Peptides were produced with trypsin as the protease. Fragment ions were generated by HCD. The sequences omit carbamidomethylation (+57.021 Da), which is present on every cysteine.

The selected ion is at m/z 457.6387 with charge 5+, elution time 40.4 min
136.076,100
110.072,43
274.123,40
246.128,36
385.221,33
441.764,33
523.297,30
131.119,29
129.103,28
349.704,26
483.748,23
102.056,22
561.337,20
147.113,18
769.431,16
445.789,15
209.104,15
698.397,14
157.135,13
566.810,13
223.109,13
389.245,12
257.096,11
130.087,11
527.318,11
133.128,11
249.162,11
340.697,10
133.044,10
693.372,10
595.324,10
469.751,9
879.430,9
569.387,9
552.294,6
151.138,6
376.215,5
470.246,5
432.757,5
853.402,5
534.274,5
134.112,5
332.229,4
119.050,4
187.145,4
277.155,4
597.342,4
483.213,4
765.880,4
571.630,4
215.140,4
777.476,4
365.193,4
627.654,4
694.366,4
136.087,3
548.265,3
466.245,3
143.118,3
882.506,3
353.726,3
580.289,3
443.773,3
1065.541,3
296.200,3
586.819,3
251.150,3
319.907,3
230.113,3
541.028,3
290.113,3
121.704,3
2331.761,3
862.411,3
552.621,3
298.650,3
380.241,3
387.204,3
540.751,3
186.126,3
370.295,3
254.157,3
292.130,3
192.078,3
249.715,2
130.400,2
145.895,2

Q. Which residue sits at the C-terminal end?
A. K, that is, lysine.

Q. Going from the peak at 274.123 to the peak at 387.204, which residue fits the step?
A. The gap equals 113.081 and corresponds to leucine or isoleucine (L/I), which has a residue mass of 113.084.

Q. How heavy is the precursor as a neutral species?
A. The value is 2283.157 Da, the product of (m/z − 1.00728) and 5.

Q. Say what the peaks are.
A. y1 +K (147.113) | y3 +GK (332.229) | y5 +TQ (561.337) | y6 +H (698.397) | y6++ (349.704) | y7 +A (769.431) | y7++ (385.221) | y8 +L (882.506) | y8++ (441.764) | y9++ +Y (523.297) | y10++ +S (566.810) | y11++ +G (595.324) | b2 +LC (274.123) | b3 +L (387.204) | b8++ (483.748) | b9++ +E (548.265) | b15++ (862.411) | y1-H2O (129.103) | y1-NH3 (130.087) | y6-H2O++ (340.697) | y7-H2O++ (376.215) | y8-H2O++ (432.757) | b4-H2O (470.246) | b15-H2O++ (853.402) | a2 (246.128) | internal GK (186.126) | internal LT-CO (187.145) | internal AH (209.104) | internal LT (215.140) | internal TQ (230.113) | internal YL-CO (249.162) | internal LH (251.150) | internal YL (277.155) | internal LHN (365.193) | internal TLHN (466.245) | immonium E (102.056) | immonium H (110.072) | immonium C(cam) (133.044) | immonium Y (136.076)

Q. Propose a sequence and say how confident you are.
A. LCLTLHNNEGSYLAHTQGKK, very strong, 99%

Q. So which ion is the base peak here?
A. The identity of the m/z 136.076 peak is immonium Y: the immonium ion of tyrosine.